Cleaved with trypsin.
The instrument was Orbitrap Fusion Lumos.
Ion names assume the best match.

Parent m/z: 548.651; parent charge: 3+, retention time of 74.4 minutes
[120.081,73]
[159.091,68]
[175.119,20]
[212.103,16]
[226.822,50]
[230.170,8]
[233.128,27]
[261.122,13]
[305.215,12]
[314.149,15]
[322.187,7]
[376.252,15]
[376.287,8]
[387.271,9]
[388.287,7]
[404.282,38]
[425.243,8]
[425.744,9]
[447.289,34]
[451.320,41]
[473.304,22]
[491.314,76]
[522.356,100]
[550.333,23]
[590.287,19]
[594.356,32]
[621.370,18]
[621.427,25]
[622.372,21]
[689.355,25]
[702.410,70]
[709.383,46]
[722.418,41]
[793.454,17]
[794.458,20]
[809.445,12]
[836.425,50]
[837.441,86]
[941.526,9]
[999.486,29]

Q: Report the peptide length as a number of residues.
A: Peptide length = 9 residues.

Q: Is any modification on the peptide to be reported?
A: Yes, list a TMTpro tag on the N-terminus and a TMTpro tag on K9.

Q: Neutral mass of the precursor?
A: The value is 1642.931 Da, the product of (m/z − 1.00728) and 3.

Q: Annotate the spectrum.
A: 451.320 (y1), 522.356 (y2), 621.427 (y3), 376.252 (b1), 447.289 (b2), 594.356 (b3), 709.383 (b4), 837.441 (b5), 809.445 (a5), 120.081 (imm F), 159.091 (imm W), 305.215 (cleaved tag)

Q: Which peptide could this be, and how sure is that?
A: [TMTpro]-AAFDQWVAK[TMTpro]
Estimated probability: 0.99